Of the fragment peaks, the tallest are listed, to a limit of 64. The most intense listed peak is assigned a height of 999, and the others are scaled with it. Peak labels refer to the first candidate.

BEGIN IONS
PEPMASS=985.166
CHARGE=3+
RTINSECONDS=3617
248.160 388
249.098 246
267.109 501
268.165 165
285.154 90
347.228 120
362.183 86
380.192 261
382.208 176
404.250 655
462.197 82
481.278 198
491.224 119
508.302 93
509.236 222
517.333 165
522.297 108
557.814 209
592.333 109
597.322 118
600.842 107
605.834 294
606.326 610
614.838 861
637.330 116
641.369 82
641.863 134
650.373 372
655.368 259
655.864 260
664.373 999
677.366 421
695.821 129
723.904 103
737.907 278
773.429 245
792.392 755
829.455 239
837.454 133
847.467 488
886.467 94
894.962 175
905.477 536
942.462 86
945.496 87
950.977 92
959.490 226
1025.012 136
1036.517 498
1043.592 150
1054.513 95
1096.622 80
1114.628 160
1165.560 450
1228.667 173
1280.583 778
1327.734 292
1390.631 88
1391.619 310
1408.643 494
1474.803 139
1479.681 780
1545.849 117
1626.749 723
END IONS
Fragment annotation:
y2 +TK: 248.16
y3 +V: 347.23
y4 +G: 404.25
y5 +I: 517.33
y6 +C[+57.0215]: 677.37
y7 +D: 792.39
y8 +I: 905.48
y9 +M: 1036.52
y10 +E: 1165.56
y11 +D: 1280.58
y12 +Q: 1408.64
y13 +A: 1479.68
y14 +F: 1626.75
b2 +EH: 267.11
b3 +L: 380.19
b4 +E: 509.24
b5 +K: 637.33
b7 +PI: 847.47
b9 +PV: 1043.59
b9 2+: 522.30
b10 +A: 1114.63
b10 2+: 557.81
b11 +N: 1228.67
b11 2+: 614.84
b12 +V: 1327.73
b12 2+: 664.37
b13 +F: 1474.80
b13 2+: 737.91
b14 +A: 1545.85
b14 2+: 773.43
b15 2+ +Q: 837.45
b16 2+ +D: 894.96
b17 2+ +E: 959.49
b18 2+ +M: 1025.01
y12-H2O: 1390.63
y12-NH3: 1391.62
y12-H2O 2+: 695.82
b2-H2O: 249.10
b3-H2O: 362.18
b4-H2O: 491.22
b7-H2O: 829.46
b10-H2O: 1096.62
b11-H2O 2+: 605.83
b11-NH3 2+: 606.33
b12-H2O 2+: 655.37
b12-NH3 2+: 655.86
b17-NH3 2+: 950.98
internal PVA: 268.17
internal VAN: 285.15
internal PVAN: 382.21
internal FAQD: 462.20
internal PVANV: 481.28
Rank 1: EHLEKPIPVANVFAQDEMIDC[+57.0215]IGVTK
Match probability: 0.99
Modified residues: carbamidomethylation on C21 | Explained intensity: 92% | Bond coverage: 21 of 25 | Neutral mass: 2952.476 Da

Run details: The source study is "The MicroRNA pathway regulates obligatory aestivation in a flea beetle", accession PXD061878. Taxonomy: Psylliodes chrysocephalus. Conditions of this sample: material: whole body, adult females (pool of 4). Protein cleavage by trypsin. How were the spectra acquired? On Q Exactive, using HCD.